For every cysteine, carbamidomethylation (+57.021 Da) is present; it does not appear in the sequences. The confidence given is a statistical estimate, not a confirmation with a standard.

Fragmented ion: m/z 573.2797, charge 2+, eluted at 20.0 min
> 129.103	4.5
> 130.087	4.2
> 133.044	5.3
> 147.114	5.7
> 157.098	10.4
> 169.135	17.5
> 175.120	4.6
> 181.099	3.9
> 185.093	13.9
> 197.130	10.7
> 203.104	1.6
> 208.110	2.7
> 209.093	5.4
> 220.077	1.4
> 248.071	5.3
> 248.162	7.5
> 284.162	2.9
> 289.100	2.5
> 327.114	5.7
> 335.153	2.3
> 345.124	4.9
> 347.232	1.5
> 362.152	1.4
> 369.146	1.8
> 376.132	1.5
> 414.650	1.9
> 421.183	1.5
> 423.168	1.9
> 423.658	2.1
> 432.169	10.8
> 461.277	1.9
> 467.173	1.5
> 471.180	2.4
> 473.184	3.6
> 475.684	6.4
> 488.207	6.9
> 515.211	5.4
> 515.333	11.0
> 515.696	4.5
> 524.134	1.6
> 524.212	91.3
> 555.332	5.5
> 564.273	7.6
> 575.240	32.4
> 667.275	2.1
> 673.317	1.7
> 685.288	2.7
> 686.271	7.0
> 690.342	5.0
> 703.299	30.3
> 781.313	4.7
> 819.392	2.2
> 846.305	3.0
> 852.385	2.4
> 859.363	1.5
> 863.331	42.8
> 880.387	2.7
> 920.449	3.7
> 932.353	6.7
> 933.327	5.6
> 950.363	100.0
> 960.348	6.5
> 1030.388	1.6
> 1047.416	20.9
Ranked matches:
1. QPTENDNVTK | 90%
Chemical formula: C46H76N14O20; Theoretical neutral mass: 1144.5360 Da; Mass error: +7.7 ppm; Share of listed intensity explained: 11%; Backbone bonds with an ion: 7 of 9; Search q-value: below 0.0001; Precursor neutral mass: 1144.545 Da
What each peak is:
> 129.103	4.5 = y(1)-H2O
> 130.087	4.2 = y(1)-NH3
> 133.044	5.3 = ?
> 147.114	5.7 = y(1)
> 157.098	10.4 = ?
> 169.135	17.5 = ?
> 175.120	4.6 = ?
> 181.099	3.9 = ?
> 185.093	13.9 = ?
> 197.130	10.7 = ?
> 203.104	1.6 = ?
> 208.110	2.7 = b(2)-H2O
> 209.093	5.4 = b(2)-NH3
> 220.077	1.4 = ?
> 248.071	5.3 = ?
> 248.162	7.5 = y(2)
> 284.162	2.9 = ?
> 289.100	2.5 = ?
> 327.114	5.7 = ?
> 335.153	2.3 = ?
> 345.124	4.9 = ?
> 347.232	1.5 = y(3)
> 362.152	1.4 = ?
> 369.146	1.8 = ?
> 376.132	1.5 = ?
> 414.650	1.9 = ?
> 421.183	1.5 = ?
> 423.168	1.9 = ?
> 423.658	2.1 = ?
> 432.169	10.8 = ?
> 461.277	1.9 = y(4)
> 467.173	1.5 = ?
> 471.180	2.4 = ?
> 473.184	3.6 = ?
> 475.684	6.4 = ?
> 488.207	6.9 = ?
> 515.211	5.4 = ?
> 515.333	11.0 = ?
> 515.696	4.5 = ?
> 524.134	1.6 = ?
> 524.212	91.3 = ?
> 555.332	5.5 = ?
> 564.273	7.6 = precursor-H2O++
> 575.240	32.4 = ?
> 667.275	2.1 = b(6)-H2O
> 673.317	1.7 = y(6)-NH3
> 685.288	2.7 = b(6)
> 686.271	7.0 = ?
> 690.342	5.0 = y(6)
> 703.299	30.3 = ?
> 781.313	4.7 = b(7)-H2O
> 819.392	2.2 = y(7)
> 846.305	3.0 = ?
> 852.385	2.4 = ?
> 859.363	1.5 = ?
> 863.331	42.8 = ?
> 880.387	2.7 = b(8)-H2O
> 920.449	3.7 = y(8)
> 932.353	6.7 = ?
> 933.327	5.6 = ?
> 950.363	100.0 = ?
> 960.348	6.5 = ?
> 1030.388	1.6 = ?
> 1047.416	20.9 = ?

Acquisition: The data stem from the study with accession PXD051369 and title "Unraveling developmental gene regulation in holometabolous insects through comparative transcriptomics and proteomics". Origin (species): Bombyx mori. Experimental condition: material: whole animal; time: egg, freshly laid (white); stage: egg. The digest was prepared with trypsin. Precursors were fragmented using HCD; instrument: Orbitrap Exploris 480.